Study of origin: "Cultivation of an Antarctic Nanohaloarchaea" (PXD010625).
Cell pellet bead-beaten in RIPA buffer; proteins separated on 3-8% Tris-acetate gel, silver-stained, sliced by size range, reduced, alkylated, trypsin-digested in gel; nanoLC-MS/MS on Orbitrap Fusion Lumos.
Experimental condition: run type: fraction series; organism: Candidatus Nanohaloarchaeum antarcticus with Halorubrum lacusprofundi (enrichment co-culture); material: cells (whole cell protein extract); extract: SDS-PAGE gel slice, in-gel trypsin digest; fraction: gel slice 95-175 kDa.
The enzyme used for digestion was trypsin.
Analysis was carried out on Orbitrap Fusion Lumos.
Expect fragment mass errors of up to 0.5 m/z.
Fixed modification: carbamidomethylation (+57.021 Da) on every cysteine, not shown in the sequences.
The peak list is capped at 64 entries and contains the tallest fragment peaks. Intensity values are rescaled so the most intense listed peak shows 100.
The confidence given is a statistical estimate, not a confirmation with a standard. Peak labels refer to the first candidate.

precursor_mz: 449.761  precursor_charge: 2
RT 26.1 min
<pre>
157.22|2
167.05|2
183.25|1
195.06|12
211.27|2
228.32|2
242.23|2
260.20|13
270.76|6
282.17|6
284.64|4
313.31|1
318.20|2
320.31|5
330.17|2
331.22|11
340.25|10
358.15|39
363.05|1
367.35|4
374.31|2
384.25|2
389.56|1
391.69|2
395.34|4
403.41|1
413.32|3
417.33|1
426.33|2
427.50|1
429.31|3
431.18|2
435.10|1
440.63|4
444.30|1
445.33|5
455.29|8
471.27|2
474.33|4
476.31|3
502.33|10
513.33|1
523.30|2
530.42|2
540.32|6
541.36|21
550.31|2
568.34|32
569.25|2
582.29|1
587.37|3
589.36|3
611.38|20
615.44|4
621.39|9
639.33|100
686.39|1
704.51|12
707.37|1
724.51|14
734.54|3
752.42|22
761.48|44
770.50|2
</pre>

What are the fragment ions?
167.05 [a2], 195.06 [b2], 242.23 [y2-H2O], 260.20 [y2], 331.22 [y3], 340.25 [b3-H2O], 358.15 [b3], 455.29 [b4], 540.32 [a5], 541.36 [y5], 550.31 [b5-H2O], 568.34 [b5], 569.25 [b5 iso1], 611.38 [a6], 621.39 [b6-H2O], 639.33 [b6], 704.51 [y6], 724.51 [a7], 734.54 [b7-H2O], 752.42 [b7], 761.48 [y7]

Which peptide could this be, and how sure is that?
- HGYPIAIK (high)

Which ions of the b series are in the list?
b2, b3, b4, b5, b6 and b7.